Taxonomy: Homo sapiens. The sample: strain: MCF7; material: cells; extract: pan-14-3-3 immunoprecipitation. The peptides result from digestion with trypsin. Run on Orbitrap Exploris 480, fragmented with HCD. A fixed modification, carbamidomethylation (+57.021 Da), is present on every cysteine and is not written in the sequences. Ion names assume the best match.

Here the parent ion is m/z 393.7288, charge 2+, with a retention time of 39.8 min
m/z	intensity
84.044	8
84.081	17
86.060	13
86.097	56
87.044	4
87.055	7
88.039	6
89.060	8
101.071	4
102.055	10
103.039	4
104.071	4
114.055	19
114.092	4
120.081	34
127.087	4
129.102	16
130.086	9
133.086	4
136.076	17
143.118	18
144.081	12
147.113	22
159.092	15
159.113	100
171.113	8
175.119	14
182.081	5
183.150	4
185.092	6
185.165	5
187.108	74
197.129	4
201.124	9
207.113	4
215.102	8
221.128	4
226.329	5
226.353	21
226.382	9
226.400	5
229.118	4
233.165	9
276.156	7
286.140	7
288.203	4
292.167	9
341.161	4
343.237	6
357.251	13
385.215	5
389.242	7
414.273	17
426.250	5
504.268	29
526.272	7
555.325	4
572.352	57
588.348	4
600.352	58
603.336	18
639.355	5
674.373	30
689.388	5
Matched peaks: 147.113 (y_1 +K) | 357.251 (y_3 +PL) | 414.273 (y_4 +G) | 600.352 (y_5 +W) | 187.108 (b_2 +SV) | 129.102 (y_1-H2O) | 130.086 (y_1-NH3) | 292.167 (y_5-NH3++) | 159.113 (a_2) | 385.215 (parent-NH3++) | 341.161 (internal WGP) | 84.081 (Imm-K-NH3) | 86.097 (Imm-L/I) | 159.092 (Imm-W)
Proposed peptide: SVWGPLK
Estimated confidence: good
Modified residues: none | Precursor mass error: -0.7 ppm | Intensity explained: 46% | Measured neutral mass: 785.443 Da